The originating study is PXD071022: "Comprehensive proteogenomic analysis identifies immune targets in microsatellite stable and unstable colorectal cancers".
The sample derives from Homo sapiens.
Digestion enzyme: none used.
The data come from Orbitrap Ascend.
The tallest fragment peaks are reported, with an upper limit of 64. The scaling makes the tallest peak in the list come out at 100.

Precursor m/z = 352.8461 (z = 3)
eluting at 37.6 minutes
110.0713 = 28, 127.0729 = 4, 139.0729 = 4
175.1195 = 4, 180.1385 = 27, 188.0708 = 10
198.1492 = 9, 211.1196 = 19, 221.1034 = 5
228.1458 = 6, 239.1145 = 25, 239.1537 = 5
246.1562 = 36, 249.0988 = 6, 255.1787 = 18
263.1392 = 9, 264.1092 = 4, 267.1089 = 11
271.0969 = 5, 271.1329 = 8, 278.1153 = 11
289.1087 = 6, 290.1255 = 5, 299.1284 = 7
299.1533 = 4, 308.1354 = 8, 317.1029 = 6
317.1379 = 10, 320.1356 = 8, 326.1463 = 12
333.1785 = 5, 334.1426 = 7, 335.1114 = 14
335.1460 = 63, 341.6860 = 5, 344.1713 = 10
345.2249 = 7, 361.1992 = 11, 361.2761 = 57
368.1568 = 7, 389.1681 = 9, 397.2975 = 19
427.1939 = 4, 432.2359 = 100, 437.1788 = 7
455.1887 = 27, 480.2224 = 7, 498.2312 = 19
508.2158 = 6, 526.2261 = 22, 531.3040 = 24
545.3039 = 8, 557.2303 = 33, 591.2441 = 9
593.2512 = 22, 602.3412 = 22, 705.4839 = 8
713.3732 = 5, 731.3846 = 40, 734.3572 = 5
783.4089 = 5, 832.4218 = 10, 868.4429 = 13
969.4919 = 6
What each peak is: 110.0713 imm. H | 308.1354 b(3)-H2O | 326.1463 b(3) | 344.1713 y(2)-NH3 | 361.1992 y(2) | 368.1568 int. THE | 427.1939 a(4) | 432.2359 y(3) | 437.1788 b(4)-H2O | 455.1887 b(4) | 498.2312 a(5) | 508.2158 b(5)-H2O | 526.2261 b(5) | 531.3040 y(4) | 602.3412 y(5) | 713.3732 y(6)-H2O | 731.3846 y(6) | 868.4429 y(7) | 969.4919 y(8)
Rank 1: STHEAVARW
Estimated confidence: high
Precursor mass error: +1.5 ppm; Explained intensity: 40%; Bond coverage: 7 of 8; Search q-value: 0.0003; Source protein: Protein phosphatase 1 regulatory subunit 3D (PPP1R3D, O95685); Organism: Homo sapiens; Order taken from the database: R8-W9